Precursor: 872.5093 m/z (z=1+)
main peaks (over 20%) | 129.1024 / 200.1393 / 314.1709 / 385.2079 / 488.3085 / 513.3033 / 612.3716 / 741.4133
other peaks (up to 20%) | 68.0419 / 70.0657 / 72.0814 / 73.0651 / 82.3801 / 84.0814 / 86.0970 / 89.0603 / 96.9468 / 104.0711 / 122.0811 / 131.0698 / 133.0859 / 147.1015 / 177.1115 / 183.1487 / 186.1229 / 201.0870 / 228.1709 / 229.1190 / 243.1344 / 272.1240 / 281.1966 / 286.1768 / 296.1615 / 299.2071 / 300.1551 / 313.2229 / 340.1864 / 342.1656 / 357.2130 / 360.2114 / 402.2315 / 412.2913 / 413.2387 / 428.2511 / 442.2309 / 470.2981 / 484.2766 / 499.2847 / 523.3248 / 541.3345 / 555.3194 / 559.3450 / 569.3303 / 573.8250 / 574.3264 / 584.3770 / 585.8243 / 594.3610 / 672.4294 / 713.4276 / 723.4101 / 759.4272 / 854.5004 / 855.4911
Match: AEIAKVEL (very strong, 99%)
Modified residues: none | Calculated monoisotopic mass: 871.5015 Da | Precursor error: +0.6 ppm | Backbone bonds with an ion: 6 of 7 | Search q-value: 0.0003 | Protein's organism: Homo sapiens | Measured neutral mass: 871.502 Da | Order not fixed by the main ion series: A1-E2
What each peak is:
m/z 360.21: y3
m/z 488.31: y4
m/z 559.35: y5
m/z 672.43: y6
m/z 201.09: b2
m/z 314.17: b3
m/z 385.21: b4
m/z 513.30: b5
m/z 612.37: b6
m/z 741.41: b7
m/z 243.13: y2-H2O
m/z 470.30: y4-H2O
m/z 541.33: y5-H2O
m/z 594.36: b6-H2O
m/z 723.41: b7-H2O
m/z 286.18: a3
m/z 357.21: a4
m/z 584.38: a6
m/z 854.50: parent-H2O
m/z 200.14: internal AK
m/z 228.17: internal KV
m/z 229.12: internal VE
m/z 299.21: internal AKV
m/z 313.22: internal IAK
m/z 412.29: internal IAKV
m/z 428.25: internal AKVE
m/z 72.08: imm. V
m/z 84.08: imm. K-NH3
m/z 86.10: imm. L/I

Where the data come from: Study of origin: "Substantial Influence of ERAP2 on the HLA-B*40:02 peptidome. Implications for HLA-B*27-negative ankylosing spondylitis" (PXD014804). Sample from Homo sapiens. The experiment did not involve protease digestion of the sample. MS/MS on Q Exactive, fragmentation by HCD.